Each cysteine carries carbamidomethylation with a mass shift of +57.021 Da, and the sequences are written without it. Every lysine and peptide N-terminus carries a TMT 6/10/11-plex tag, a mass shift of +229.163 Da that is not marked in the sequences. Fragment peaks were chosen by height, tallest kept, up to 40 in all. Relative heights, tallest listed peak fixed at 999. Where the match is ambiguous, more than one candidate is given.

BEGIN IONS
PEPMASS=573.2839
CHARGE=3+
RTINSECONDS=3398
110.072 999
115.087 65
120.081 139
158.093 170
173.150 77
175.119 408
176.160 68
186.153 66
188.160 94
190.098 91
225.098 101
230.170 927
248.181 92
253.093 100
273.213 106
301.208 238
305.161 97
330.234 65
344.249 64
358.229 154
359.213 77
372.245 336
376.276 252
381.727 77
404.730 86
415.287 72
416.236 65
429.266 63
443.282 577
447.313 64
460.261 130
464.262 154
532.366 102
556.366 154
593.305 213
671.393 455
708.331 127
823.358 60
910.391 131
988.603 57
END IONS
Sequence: AAAIDHSDDEAAFR
Estimated probability: 99%
Modified residues: only the fixed ones
Monoisotopic mass: 1716.8270 Da
Error: +1.7 ppm
Matched intensity: 78%
Bonds covered: 11 of 13
Precursor neutral mass: 1716.830 Da
Peaks accounted for: Imm-H = 110.072 | Imm-F = 120.081 | y1-17 = 158.093 | y1 = 175.119 | internal HS = 225.098 | whole tag = 230.170 | internal DH = 253.093 | a1 = 273.213 | b1 = 301.208 | y2-17 = 305.161 | a2 = 344.249 | b2 = 372.245 | b6^2 = 404.730 | a3 = 415.287 | b3 = 443.282 | y4 = 464.262 | b4 = 556.366 | y5 = 593.305 | b5 = 671.393 | y6 = 708.331 | y7 = 823.358 | y8 = 910.391

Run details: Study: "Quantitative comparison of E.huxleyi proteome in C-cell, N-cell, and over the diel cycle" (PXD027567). Species of origin: Emiliania huxleyi. Protein digestion was performed with trypsin. These are HCD spectra acquired on Q Exactive HF.